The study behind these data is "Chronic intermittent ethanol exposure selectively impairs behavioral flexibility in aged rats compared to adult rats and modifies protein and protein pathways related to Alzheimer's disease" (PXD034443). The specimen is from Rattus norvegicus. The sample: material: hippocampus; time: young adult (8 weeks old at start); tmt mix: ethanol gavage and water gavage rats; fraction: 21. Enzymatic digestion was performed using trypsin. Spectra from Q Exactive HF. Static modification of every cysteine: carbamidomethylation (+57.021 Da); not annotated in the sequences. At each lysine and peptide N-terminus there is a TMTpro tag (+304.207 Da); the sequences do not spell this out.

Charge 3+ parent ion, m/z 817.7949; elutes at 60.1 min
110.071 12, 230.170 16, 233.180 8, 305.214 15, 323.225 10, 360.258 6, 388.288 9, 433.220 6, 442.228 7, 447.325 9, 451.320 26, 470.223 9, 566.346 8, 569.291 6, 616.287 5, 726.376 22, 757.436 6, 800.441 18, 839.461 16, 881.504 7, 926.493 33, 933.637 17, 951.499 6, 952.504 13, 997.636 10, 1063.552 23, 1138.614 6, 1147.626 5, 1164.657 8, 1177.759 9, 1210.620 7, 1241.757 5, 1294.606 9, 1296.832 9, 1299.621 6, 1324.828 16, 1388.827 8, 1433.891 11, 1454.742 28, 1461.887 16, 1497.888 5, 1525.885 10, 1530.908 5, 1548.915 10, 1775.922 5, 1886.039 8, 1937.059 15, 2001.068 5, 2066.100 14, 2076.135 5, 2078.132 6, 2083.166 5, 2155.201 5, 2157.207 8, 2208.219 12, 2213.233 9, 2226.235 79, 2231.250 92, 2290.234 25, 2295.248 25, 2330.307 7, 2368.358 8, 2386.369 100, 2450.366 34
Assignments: 451.320 y1, 566.346 y2, 726.376 y3, 839.461 y4, 926.493 y5, 1063.552 y6, 1210.620 y7, 1454.742 y9, 997.636 b3, 1241.757 b5, 1388.827 b6, 1525.885 b7, 1886.039 b10, 2001.068 b11, 933.637 b3-64, 1177.759 b5-64, 1324.828 b6-64, 1461.887 b7-64, 1548.915 b8-64, 1937.059 b11-64, 1497.888 a7, 616.287 internal PFFHS, 110.071 imm(H), 305.214 tag ion
First choice: M[+15.9949]IKPFFHSLCDK (0.99)
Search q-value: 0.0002
Measured neutral mass: 2450.363 Da